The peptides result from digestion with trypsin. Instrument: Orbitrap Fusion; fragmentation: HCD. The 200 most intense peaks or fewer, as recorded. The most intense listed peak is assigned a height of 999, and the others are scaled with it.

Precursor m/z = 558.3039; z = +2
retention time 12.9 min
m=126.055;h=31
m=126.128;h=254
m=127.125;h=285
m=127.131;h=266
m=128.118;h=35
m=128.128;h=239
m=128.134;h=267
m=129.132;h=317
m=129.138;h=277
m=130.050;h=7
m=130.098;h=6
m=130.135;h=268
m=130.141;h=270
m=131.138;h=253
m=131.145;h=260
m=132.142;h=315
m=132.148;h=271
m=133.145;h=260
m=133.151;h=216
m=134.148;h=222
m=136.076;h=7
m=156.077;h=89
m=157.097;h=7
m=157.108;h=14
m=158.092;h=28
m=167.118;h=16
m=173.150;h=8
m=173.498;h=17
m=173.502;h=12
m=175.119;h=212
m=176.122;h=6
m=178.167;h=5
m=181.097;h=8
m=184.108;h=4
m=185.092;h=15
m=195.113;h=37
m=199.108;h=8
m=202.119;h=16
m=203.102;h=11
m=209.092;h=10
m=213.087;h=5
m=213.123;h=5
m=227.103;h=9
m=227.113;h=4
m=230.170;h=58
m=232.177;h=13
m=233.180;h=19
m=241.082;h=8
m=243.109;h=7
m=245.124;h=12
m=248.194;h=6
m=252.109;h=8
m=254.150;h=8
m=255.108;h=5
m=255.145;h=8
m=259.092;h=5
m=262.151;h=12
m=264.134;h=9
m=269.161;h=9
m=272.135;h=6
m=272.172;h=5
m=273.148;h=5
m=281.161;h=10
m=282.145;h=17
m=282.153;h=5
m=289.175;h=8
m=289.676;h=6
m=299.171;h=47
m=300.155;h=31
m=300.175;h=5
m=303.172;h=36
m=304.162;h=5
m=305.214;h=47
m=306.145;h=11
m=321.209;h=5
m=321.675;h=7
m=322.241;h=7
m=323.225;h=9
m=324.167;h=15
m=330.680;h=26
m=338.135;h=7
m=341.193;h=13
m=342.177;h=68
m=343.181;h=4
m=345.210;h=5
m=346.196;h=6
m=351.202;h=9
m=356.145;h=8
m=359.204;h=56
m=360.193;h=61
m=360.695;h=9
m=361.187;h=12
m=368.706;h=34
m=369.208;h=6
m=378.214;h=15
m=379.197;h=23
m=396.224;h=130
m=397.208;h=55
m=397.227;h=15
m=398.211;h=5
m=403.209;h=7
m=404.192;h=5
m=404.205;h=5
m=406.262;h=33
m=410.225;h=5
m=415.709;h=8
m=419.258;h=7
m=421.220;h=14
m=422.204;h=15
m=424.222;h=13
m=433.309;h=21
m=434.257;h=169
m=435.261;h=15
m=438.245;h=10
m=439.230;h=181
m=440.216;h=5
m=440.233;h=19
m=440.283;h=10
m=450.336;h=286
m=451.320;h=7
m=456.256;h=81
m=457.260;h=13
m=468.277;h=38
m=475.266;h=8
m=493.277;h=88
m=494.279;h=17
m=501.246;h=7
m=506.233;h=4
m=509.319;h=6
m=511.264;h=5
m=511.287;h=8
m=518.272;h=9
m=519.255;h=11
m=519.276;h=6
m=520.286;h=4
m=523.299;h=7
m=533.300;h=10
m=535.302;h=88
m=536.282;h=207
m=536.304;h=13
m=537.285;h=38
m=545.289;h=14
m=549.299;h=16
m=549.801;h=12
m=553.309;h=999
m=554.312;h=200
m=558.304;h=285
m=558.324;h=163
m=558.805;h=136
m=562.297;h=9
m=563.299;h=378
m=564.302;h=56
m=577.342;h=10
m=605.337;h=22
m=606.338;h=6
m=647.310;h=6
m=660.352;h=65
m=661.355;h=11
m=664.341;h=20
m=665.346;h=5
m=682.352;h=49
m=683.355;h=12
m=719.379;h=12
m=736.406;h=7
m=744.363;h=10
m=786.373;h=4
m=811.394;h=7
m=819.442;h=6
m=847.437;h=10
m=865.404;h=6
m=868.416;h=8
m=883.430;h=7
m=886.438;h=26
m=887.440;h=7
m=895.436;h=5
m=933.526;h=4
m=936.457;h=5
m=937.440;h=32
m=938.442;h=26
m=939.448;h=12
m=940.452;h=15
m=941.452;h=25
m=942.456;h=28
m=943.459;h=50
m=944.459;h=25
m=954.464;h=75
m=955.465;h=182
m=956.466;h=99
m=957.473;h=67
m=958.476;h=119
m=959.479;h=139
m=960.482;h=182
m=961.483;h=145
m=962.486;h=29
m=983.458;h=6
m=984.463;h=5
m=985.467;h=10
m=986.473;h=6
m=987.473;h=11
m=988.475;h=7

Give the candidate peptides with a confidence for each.
[TMTpro]-EEPPPSR (0.99)

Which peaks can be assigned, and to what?
126.13 reporter ion; 127.13 reporter ion; 127.13 reporter ion; 128.13 reporter ion; 128.13 reporter ion; 129.13 reporter ion; 129.14 reporter ion; 130.14 reporter ion; 130.14 reporter ion; 131.14 reporter ion; 131.15 reporter ion; 132.14 reporter ion; 132.15 reporter ion; 133.15 reporter ion; 133.15 reporter ion; 134.15 reporter ion; 157.10 internal-PS-CO; 157.11 y1-H2O; 158.09 y1-NH3; 167.12 internal-PP-CO; 175.12 y1; 176.12 y1 isotope; 185.09 internal-PS; 195.11 internal-PP; 199.11 internal-EP-CO; 209.09 internal-EP-H2O; 227.10 internal-EP; 245.12 y2-NH3; 262.15 y2; 264.13 internal-PPS-H2O; 282.15 internal-PPS; 305.21 cleaved tag; 341.19 y3-H2O; 342.18 y3-NH3; 343.18 y3-NH3 isotope; 359.20 y3; 379.20 internal-PPPS; 406.26 a1; 434.26 b1; 435.26 b1 isotope; 438.25 y4-H2O; 439.23 y4-NH3; 440.23 y4-NH3 isotope; 456.26 y4; 457.26 y4 isotope; 535.30 a2; 536.28 y5-NH3; 536.30 a2 isotope; 537.29 y5-NH3 isotope; 545.29 b2-H2O; 549.30 precursor-H2O²⁺; 549.80 precursor-H2O²⁺ isotope; 553.31 y5; 554.31 y5 isotope; 558.30 precursor²⁺; 558.81 precursor²⁺ isotope; 563.30 b2; 564.30 b2 isotope; 660.35 b3; 661.36 b3 isotope; 664.34 y6-H2O; 665.35 y6-H2O isotope; 682.35 y6; 683.36 y6 isotope